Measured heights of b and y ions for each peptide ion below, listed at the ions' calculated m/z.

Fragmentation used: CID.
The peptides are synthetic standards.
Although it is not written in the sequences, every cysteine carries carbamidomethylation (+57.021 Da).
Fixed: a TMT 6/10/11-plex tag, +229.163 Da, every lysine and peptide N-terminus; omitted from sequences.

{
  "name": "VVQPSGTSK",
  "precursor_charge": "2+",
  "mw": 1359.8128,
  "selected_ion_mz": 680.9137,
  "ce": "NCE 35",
  "peaks": [[329.239, 0.280, "b1"], [376.276, 0.180, "y1"], [403.234, 0.030, "y6++"], [428.307, 0.300, "b2"], [463.308, 0.060, "y2"], [516.798, 0.020, "y8++"], [556.366, 0.740, "b3"], [564.355, 0.050, "y3"], [621.377, 0.100, "y4"], [653.418, 0.110, "b4"], [708.409, 0.040, "y5"], [740.450, 0.030, "b5"], [797.472, 0.030, "b6"], [805.462, 1.000, "y6"], [898.520, 0.030, "b7"], [933.520, 0.130, "y7"], [985.552, 0.080, "b8"], [1032.589, 0.320, "y8"]]
}

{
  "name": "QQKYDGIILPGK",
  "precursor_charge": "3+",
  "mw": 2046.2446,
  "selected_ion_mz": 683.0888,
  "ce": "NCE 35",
  "peaks": [[265.679, 0.030, "y3++"], [358.229, 0.020, "b1"], [376.276, 0.090, "y1"], [422.276, 0.040, "b3++"], [433.297, 0.050, "y2"], [486.287, 0.020, "b2"], [503.808, 0.050, "b4++"], [530.350, 0.790, "y3"], [561.321, 0.670, "b5++"], [589.832, 0.190, "b6++"], [643.434, 0.230, "y4"], [646.374, 0.630, "b7++"], [702.916, 0.870, "b8++"], [756.518, 0.120, "y5"], [759.458, 1.000, "b9++"], [781.490, 0.020, "y10++"], [836.495, 0.020, "b11++"], [845.519, 0.050, "y11++"], [926.624, 0.250, "y7"], [1121.635, 0.020, "b5"], [1291.741, 0.010, "b7"], [1404.825, 0.010, "b8"], [1517.909, 0.010, "b9"]]
}

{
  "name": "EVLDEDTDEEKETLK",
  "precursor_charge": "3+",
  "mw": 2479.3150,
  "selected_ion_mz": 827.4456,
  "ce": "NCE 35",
  "peaks": [[359.213, 0.150, "b1"], [360.229, 0.020, "y4++"], [376.276, 0.170, "y1"], [458.281, 0.130, "b2"], [489.360, 0.050, "y2"], [538.858, 0.280, "y5++"], [571.365, 0.090, "b3"], [590.407, 0.160, "y3"], [603.379, 0.230, "y6++"], [667.900, 1.000, "y7++"], [686.392, 0.480, "b4"], [719.450, 0.090, "y4"], [725.414, 0.050, "y8++"], [775.938, 0.680, "y9++"], [815.435, 0.120, "b5"], [833.451, 0.040, "y10++"], [881.443, 0.100, "b11++"], [897.972, 0.520, "y11++"], [930.462, 0.400, "b6"], [945.965, 0.090, "b12++"], [955.486, 0.200, "y12++"], [996.489, 0.090, "b13++"], [1012.028, 0.260, "y13++"], [1031.509, 0.030, "b7"], [1053.031, 0.160, "b14++"], [1061.562, 0.290, "y14++"], [1076.708, 0.030, "y5"], [1146.536, 0.340, "b8"], [1205.751, 0.020, "y6"], [1275.579, 0.070, "b9"], [1334.793, 0.010, "y7"], [1404.622, 0.050, "b10"]]
}

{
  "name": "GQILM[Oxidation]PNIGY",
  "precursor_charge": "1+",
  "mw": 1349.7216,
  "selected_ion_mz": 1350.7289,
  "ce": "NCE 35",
  "peaks": [[415.250, 0.110, "b2"], [528.334, 0.280, "b3"], [563.282, 0.050, "y5"], [641.418, 0.620, "b4"], [710.318, 0.020, "y6"], [788.454, 1.000, "b5"], [936.486, 0.020, "y8"], [999.549, 0.170, "b7"], [1064.544, 0.010, "y9"], [1112.634, 0.650, "b8"], [1169.655, 0.280, "b9"]]
}